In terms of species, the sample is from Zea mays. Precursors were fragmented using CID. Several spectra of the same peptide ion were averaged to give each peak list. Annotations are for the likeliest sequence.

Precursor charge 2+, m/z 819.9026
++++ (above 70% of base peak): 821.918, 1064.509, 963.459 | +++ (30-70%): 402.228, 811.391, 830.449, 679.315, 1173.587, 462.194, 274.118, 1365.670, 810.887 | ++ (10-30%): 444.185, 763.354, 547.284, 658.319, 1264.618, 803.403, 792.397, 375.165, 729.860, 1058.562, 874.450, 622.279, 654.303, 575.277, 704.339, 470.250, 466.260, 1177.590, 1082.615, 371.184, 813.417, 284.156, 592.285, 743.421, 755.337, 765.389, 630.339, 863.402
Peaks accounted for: 592.285 (y(4)) | 679.315 (y(5) +S) | 792.397 (y(6) +L) | 963.459 (y(8) +GN) | 1064.509 (y(9) +T) | 1177.590 (y(10) +L) | 1264.618 (y(11) +S) | 1365.670 (y(12) +T) | 763.354 (y(13)^2 +C[+57.0215]) | 274.118 (b(2) +IC[+57.0215]) | 375.165 (b(3) +T) | 462.194 (b(4) +S) | 575.277 (b(5) +L) | 444.185 (b(4)-H2O) | 658.319 (b(6)-H2O) | 547.284 (a(5)) | 810.887 (precursor-H2O^2) | 811.391 (precursor-H2O^2 13C)
Peptide call: IC[+57.0215]TSLTGNLSC[+57.0215]VWK
Assignment confidence: high
Bonds covered: 9 of 13